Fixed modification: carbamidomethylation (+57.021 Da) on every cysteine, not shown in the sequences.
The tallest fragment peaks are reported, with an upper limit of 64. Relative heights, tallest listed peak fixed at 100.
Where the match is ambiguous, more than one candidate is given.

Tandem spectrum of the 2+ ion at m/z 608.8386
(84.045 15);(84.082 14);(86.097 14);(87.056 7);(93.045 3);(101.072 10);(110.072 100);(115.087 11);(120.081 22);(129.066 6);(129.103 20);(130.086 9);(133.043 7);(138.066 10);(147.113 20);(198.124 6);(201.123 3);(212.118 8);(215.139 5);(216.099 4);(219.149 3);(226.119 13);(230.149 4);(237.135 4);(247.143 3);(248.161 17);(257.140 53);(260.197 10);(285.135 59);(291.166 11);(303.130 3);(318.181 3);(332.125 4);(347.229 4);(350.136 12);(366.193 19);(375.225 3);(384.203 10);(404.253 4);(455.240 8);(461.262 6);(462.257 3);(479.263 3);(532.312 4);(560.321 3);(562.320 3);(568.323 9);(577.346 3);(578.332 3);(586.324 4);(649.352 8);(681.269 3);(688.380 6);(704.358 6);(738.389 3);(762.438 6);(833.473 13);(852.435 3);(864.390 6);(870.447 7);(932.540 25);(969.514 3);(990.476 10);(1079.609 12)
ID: HFVALSTNVTK
Confidence: secure, 99%
Alternatives: none
Mods: none; Monoisotopic mass: 1215.6612 Da; Share of listed intensity explained: 71%
Assigned peaks: 147.11 y1, 248.16 y2, 347.23 y3, 562.32 y5, 649.35 y6, 762.44 y7, 833.47 y8, 932.54 y9, 1079.61 y10, 285.14 b2, 384.20 b3, 455.24 b4, 568.32 b5, 870.45 b8, 969.51 b9, 129.10 y1-H2O, 130.09 y1-NH3, 230.15 y2-H2O, 366.19 b3-H2O, 738.39 b7-H2O, 852.44 b8-H2O, 257.14 a2, 201.12 internal LS, 216.10 internal TN, 219.15 internal FV-CO, 247.14 internal FV, 303.13 internal STN, 318.18 internal FVA, 84.08 imm(K-NH3), 86.10 imm(L/I), 87.06 imm(N), 110.07 imm(H), 120.08 imm(F)

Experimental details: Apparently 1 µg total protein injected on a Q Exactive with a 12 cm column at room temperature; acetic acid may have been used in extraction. Proteins were digested with trypsin. Precursor fragmentation: HCD.